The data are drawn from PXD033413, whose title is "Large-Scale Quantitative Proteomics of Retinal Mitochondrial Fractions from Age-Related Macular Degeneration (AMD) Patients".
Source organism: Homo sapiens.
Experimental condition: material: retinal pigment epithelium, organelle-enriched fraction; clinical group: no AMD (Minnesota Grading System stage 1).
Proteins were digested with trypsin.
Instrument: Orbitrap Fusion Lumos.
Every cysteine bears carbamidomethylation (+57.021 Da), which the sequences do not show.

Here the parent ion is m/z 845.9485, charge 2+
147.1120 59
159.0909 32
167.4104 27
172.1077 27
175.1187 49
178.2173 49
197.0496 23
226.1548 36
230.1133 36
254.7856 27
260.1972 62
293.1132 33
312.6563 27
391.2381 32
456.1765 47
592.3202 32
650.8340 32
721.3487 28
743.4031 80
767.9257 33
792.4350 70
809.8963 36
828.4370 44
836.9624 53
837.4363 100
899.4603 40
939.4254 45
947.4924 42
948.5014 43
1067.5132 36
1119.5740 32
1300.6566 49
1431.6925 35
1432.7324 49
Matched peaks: 147.1120 y1, 226.1548 b2, 260.1972 y2, 391.2381 y3, 592.3202 y5, 650.8340 b12(2+), 792.4350 y7, 837.4363 parent-NH3(2+), 899.4603 b8, 1119.5740 y10, 1300.6566 b12, 1431.6925 b13
Proposed sequence: KPFQANNVSLSNMIK (prob. 99%)
Modifications: none; Elemental formula: C74H123N21O22S; Calculated monoisotopic mass: 1689.8872 Da; Error: -2.8 ppm; Explained intensity: 40%; Backbone bonds with an ion: 7 of 14; Taxon: Homo sapiens; Order not shown by the fragments: K1-P2, F3-A5, N6-V8, S9-L10, S11-N12